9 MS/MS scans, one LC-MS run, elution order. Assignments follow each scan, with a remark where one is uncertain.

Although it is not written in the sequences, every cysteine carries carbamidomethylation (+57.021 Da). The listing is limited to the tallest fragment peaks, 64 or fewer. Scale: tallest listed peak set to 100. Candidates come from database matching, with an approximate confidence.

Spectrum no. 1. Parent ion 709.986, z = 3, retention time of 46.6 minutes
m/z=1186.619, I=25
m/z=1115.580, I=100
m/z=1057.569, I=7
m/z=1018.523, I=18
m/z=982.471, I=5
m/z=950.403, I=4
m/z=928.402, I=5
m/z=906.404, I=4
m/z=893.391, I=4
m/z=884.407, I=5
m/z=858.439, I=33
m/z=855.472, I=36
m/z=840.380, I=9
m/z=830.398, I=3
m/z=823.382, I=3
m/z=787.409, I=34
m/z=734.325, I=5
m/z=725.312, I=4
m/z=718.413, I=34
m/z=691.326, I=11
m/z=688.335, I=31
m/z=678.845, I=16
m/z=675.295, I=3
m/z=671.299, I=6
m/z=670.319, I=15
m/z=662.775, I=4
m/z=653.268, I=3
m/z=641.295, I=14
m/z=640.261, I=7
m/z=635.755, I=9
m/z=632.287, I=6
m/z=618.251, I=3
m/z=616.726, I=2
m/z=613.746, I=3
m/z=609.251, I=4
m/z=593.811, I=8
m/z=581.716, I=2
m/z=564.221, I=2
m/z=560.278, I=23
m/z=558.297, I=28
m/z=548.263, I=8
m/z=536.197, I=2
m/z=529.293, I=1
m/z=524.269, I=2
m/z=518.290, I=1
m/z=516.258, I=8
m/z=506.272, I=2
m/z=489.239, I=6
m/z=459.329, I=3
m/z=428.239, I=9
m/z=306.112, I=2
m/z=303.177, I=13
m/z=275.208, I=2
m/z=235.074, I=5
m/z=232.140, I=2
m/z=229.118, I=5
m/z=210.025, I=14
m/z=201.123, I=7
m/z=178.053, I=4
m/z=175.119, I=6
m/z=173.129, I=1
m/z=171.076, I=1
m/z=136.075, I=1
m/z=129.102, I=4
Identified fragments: 175.119 (y1+); 232.140 (y2+); 303.177 (y3+); 489.239 (y5+); 560.278 (y6+); 688.335 (y7+); 787.409 (y8+); 858.439 (y9+); 1057.569 (y11+); 529.293 (y11++); 641.295 (y13++); 734.325 (y15++); 229.118 (b2+); 635.755 (b12++); 670.319 (y7-H2O+); 671.299 (y7-NH3+); 632.287 (y13-H2O++); 725.312 (y15-H2O++); 201.123 (a2+)
Leading candidate: VETTTEADADAKAVQAADAGR with a calcium ion in place of two protons (+37.947 Da) (unlocalised)
Certainty: fairly high
Protein: Uncharacterized protein (CHLRE_06g278102v5, A0A2K3DNW4); Residues: 143-163; Precursor neutral mass: 2126.936 Da

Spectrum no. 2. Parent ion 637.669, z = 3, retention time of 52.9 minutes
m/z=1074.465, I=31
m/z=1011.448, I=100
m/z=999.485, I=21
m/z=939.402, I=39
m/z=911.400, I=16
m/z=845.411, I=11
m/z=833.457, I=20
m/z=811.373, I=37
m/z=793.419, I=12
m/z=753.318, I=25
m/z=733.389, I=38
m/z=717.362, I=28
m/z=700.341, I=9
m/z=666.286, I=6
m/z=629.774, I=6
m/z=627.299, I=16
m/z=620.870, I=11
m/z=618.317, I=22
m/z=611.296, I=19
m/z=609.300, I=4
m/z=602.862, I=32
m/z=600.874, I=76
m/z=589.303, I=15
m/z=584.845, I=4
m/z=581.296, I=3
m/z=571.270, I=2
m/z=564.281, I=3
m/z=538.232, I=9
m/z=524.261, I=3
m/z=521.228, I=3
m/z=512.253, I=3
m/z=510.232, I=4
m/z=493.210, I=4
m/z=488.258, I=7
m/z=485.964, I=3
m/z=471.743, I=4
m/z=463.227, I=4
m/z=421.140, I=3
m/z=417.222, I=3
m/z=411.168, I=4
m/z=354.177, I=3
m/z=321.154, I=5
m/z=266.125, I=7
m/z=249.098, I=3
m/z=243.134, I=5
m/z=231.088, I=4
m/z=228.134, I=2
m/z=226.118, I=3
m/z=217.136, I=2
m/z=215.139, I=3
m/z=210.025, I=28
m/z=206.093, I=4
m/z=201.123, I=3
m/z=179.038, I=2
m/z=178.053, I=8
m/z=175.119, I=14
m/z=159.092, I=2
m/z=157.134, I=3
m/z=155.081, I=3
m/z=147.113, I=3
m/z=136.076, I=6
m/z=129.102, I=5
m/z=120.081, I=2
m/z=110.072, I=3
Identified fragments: 175.119 (y1+); 417.222 (y3+); 488.258 (y4+); 589.303 (y5+); 717.362 (y6+); 845.411 (y7+); 471.743 (y8++); 999.485 (y9+); 700.341 (y6-NH3+); 463.227 (y8-NH3++)
Leading candidate: TGIAGLQAGAAGPQQTAQNR isolated at M+1
Certainty: fairly high
Elemental formula: C78H132N28O28; Theoretical neutral mass: 1908.9766 Da; Intensity explained: 15%; Protein: NOT2/NOT3/NOT5 C-terminal domain-containing protein (CHLRE_06g309050v5, A8IMK5); Residues: 45-64; Precursor neutral mass: 1909.985 Da (M+1 peak)

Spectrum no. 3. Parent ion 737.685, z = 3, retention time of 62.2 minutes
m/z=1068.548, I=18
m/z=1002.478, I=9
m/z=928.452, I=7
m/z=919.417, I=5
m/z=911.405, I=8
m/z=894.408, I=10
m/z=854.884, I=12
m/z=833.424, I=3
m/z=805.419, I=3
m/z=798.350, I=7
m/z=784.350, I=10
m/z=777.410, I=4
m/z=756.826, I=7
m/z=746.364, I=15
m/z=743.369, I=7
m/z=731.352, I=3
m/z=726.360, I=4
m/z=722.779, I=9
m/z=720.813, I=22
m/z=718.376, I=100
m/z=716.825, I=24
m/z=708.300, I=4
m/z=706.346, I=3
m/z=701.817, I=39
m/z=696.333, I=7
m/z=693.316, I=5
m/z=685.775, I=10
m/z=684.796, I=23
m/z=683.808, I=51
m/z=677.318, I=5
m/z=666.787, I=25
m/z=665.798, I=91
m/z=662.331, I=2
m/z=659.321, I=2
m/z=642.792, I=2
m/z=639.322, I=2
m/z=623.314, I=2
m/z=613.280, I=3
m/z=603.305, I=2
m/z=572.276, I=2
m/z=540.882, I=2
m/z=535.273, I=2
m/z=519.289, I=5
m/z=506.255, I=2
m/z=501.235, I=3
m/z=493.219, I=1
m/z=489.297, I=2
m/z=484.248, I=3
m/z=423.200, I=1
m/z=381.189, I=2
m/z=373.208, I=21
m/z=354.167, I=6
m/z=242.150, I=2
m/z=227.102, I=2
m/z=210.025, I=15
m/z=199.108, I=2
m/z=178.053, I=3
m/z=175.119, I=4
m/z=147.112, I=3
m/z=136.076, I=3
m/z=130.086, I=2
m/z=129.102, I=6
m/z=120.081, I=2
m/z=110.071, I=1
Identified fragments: 147.112 (y1+); 373.208 (y3+); 777.410 (y6+); 1068.548 (y9+); 603.305 (y10++); 716.825 (b12++); 798.350 (b13++); 854.884 (b14++); 129.102 (y1-H2O+); 130.086 (y1-NH3+); 659.321 (y11-NH3++); 708.300 (b12-NH3++); 110.071 (Imm-H); 120.081 (Imm-F); 136.076 (Imm-Y)
Leading candidate: KGYTYDFEHGPHYLQPEK isolated at M+2
Certainty: fairly high
Elemental formula: C103H141N25O30; Theoretical neutral mass: 2208.0276 Da; Intensity explained: 17%; Protein: Uncharacterized protein (CHLRE_07g349350v5, A8IU42); Residues: 48-65; Precursor neutral mass: 2210.033 Da (M+2 peak)

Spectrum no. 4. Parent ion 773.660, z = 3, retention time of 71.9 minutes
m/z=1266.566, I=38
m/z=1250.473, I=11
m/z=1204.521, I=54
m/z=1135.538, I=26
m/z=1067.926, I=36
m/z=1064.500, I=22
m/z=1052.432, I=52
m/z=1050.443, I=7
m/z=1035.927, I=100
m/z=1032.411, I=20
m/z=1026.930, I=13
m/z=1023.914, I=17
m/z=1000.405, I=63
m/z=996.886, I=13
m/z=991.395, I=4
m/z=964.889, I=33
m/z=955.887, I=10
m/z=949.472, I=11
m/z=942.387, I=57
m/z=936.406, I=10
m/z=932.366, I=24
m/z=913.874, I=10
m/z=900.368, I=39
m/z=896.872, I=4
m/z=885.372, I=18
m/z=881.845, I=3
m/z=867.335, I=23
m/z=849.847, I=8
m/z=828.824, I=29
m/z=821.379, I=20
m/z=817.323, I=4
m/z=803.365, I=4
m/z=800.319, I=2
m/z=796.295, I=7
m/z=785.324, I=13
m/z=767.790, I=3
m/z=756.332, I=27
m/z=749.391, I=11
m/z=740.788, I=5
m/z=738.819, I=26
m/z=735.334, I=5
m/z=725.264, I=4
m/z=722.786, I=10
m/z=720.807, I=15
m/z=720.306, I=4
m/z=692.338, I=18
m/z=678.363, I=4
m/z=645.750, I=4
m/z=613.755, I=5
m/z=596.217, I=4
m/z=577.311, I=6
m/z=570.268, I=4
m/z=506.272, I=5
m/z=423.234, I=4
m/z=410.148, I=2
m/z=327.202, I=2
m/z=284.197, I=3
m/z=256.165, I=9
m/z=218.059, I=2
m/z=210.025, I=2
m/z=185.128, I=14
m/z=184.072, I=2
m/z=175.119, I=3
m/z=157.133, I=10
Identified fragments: 175.119 (y1+); 423.234 (y3+); 570.268 (y4+); 756.332 (y6+); 885.372 (y7+); 1000.405 (y8+); 767.790 (y13++); 817.323 (y14++); 881.845 (y15++); 932.366 (y16++); 996.886 (y17++); 1032.411 (y18++); 1067.926 (y19++); 185.128 (b2+); 256.165 (b3+); 327.202 (b4+); 506.272 (y4-CH4SO+); 692.338 (y6-CH4SO+); 821.379 (y7-CH4SO+); 936.406 (y8-CH4SO+); 1050.443 (y9-CH4SO+); 1204.521 (y11-CH4SO+); 785.324 (y14-CH4SO++); 849.847 (y15-CH4SO++); 900.368 (y16-CH4SO++); 964.889 (y17-CH4SO++); 1035.927 (y19-CH4SO++); 157.133 (a2+)
Leading candidate: ALAAETEVEDGPNDEGEM(+15.99)FTR and a sodium ion in place of a proton (+21.982 Da), position not fixed by the fragments
Certainty: fairly high
Protein: Cytochrome c1 (cyc1, Q9FQ96); Residues: 136-156; Precursor neutral mass: 2317.958 Da

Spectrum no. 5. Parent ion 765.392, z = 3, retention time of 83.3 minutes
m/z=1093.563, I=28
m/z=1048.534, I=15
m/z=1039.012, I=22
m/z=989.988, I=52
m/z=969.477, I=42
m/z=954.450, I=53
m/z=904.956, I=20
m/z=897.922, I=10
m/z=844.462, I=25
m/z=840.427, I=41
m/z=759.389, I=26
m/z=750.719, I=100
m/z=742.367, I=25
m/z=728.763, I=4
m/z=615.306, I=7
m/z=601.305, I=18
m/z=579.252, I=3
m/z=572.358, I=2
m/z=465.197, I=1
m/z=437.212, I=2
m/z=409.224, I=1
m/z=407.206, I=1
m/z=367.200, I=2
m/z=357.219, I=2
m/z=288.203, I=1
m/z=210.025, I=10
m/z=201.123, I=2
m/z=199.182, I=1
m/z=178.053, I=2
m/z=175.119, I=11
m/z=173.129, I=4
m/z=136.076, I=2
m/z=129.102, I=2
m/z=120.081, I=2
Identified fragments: 175.119 (y1+); 288.203 (y2+); 572.358 (y5+); 844.462 (y8+); 840.427 (y15++); 904.956 (y16++); 969.477 (y17++); 201.123 (b2+); 357.219 (b3+); 615.306 (b5+); 954.450 (b17++); 601.305 (y10-NH3++); 1039.012 (y18-NH3++); 173.129 (a2+); 759.389 (p-H2O+++); 120.081 (Imm-F)
Leading candidate: TVREEGFGSLW(+31.99)RGNTANVIR
Certainty: very low
Precursor neutral mass: 2293.154 Da

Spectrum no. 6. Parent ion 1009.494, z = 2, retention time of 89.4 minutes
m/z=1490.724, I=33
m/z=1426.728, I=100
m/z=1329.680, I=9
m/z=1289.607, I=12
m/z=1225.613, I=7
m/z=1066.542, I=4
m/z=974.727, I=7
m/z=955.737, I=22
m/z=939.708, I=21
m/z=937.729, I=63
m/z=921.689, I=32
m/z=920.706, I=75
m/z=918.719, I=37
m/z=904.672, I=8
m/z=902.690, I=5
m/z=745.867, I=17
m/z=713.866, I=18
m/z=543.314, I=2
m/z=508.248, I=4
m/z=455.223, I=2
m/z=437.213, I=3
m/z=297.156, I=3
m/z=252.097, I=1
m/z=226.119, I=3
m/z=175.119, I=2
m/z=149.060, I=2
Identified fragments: 175.119 (y1+); 1066.542 (y10+); 1490.724 (y14+); 745.867 (y14++); 226.119 (b3+); 297.156 (b4+); 1329.680 (y13-CH4SO+); 1426.728 (y14-CH4SO+); 713.866 (y14-CH4SO++); 508.248 (b7-H2O+)
Leading candidate: APGAAGTPPTEGGAIGIM(+15.99)FER isolated at M+2
Certainty: fairly high
Elemental formula: C87H138N24O29S; Theoretical neutral mass: 2014.9782 Da; Intensity explained: 40%; Protein: Adenine/guanine permease AZG1 (CHLRE_06g260700v5, A0A2K3DMN4); Residues: 6-26; Precursor neutral mass: 2016.973 Da (M+2 peak)

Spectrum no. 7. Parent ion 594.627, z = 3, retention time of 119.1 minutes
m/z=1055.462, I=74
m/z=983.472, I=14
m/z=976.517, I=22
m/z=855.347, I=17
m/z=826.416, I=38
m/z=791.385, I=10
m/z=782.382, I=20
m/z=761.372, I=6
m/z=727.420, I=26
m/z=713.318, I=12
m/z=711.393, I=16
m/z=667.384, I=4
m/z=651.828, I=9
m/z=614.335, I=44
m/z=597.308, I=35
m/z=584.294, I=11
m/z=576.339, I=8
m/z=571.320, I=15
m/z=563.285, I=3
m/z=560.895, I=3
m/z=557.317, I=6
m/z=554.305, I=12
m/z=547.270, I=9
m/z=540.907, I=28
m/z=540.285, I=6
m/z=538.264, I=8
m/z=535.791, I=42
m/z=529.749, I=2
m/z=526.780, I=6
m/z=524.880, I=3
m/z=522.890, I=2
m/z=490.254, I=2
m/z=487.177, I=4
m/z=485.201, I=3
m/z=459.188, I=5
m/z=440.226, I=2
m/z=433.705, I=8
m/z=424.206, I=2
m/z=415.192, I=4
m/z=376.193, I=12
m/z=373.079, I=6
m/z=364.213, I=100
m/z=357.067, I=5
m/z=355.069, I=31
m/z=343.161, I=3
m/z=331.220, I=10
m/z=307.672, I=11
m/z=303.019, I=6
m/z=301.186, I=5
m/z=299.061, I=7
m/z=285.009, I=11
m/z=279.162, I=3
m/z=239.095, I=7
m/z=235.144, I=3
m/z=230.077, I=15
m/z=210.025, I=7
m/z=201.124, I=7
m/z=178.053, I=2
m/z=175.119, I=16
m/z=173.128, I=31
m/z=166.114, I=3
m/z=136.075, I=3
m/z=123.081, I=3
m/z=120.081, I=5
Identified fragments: 175.119 (y1+); 331.220 (y2+); 166.114 (y2++); 557.317 (y4+); 279.162 (y4++); 614.335 (y5+); 307.672 (y5++); 727.420 (y6+); 364.213 (y6++); 791.385 (y13++); 201.124 (b2+); 485.201 (b4+); 1055.462 (b9+); 540.285 (y4-NH3+); 597.308 (y5-NH3+); 526.780 (y9-NH3++); 584.294 (y10-NH3++); 782.382 (y13-H2O++); 173.128 (a2+); 230.077 (int. DN); 343.161 (int. IDN); 440.226 (int. GPER); 120.081 (Imm-F)
Leading candidate: SIFDIDNIDIGPERR and a sodium ion in place of a proton (+21.982 Da), position not fixed by the fragments
Certainty: fairly high
Protein: Betaine lipid synthase (BTA1, Q6DN05); Residues: 220-234; Precursor neutral mass: 1780.859 Da

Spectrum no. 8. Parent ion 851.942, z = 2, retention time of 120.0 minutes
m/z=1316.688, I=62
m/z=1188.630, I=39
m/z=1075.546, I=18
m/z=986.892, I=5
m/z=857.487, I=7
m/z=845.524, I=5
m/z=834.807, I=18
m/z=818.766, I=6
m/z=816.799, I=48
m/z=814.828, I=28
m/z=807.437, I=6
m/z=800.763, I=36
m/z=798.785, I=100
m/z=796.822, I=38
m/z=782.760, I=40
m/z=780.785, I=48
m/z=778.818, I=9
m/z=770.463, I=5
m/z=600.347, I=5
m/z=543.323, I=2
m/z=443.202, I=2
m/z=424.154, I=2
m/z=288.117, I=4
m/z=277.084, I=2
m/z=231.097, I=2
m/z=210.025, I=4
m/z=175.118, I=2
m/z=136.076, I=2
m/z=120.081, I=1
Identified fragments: 175.118 (y1+); 543.323 (y5+); 600.347 (y6+); 770.463 (y8+); 857.487 (y9+); 1075.546 (y10+); 1188.630 (y11+); 1316.688 (y13+); 231.097 (b2+); 288.117 (b3+)
Leading candidate: TEGVGALW(+31.99)SGLGPSLAR
Certainty: fairly high
Elemental formula: C74H119N21O25; Theoretical neutral mass: 1701.8686 Da; Intensity explained: 27%; Protein: Mitochondrial substrate carrier protein (CHLRE_15g641200v5, A8JHJ5); Residues: 87-103; Precursor neutral mass: 1701.869 Da

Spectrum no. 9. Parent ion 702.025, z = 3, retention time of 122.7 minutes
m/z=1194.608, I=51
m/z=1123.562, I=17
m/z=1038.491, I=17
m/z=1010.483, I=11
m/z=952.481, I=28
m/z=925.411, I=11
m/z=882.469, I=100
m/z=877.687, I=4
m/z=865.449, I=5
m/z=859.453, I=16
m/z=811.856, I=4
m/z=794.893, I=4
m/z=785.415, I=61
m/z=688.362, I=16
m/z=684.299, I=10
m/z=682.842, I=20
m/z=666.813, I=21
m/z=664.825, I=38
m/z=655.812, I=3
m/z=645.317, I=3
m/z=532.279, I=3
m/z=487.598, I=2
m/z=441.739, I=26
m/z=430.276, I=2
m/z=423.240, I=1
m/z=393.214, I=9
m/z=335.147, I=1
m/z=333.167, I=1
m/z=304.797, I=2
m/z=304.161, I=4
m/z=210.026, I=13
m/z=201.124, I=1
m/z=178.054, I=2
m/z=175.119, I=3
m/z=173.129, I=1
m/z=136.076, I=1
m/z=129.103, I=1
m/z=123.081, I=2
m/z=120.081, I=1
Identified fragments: 175.119 (y1+); 304.161 (y2+); 532.279 (y4+); 688.362 (y6+); 785.415 (y7+); 393.214 (y7++); 882.469 (y8+); 441.739 (y8++); 952.481 (y18++); 201.124 (b2+); 925.411 (b9+); 1038.491 (b10+); 865.449 (y8-NH3+); 173.129 (a2+)
Leading candidate: VTADWTGTAILAPPGVVEER plus a sodium ion in place of a proton (+21.982 Da), site not determined
Certainty: low
Precursor neutral mass: 2103.053 Da

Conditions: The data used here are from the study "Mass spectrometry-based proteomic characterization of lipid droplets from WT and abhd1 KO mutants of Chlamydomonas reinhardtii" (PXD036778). The sample material stems from Chlamydomonas reinhardtii. Experimental condition: material: isolated lipid droplets; treatment: nitrogen starvation; genotype: abhd1-1 knockout. Protein cleavage by trypsin. The experiment used Q Exactive HF as its mass spectrometer.